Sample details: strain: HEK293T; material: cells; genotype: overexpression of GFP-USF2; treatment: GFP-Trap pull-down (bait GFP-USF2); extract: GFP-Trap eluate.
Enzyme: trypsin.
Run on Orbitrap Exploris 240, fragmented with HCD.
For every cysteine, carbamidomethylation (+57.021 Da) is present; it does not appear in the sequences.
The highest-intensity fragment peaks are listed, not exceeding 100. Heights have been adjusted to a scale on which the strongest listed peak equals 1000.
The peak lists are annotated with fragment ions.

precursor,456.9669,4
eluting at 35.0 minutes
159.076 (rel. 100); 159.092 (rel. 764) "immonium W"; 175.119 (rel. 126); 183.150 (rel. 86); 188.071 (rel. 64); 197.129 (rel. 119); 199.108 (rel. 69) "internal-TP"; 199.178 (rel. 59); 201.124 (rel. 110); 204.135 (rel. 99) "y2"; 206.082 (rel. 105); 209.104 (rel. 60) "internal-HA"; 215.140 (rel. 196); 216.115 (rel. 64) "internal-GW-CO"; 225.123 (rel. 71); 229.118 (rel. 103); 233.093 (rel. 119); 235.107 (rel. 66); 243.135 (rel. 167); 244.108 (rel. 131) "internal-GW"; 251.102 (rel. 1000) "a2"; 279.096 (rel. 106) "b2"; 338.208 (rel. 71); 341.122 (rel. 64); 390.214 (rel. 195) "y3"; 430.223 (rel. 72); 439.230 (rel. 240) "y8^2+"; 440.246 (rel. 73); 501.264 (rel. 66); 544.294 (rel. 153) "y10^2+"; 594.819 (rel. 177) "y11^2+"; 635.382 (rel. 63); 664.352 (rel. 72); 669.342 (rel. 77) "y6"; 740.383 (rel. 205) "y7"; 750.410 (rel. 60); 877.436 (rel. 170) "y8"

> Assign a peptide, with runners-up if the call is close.
DYDGWTPLHAAAHWGK, 99%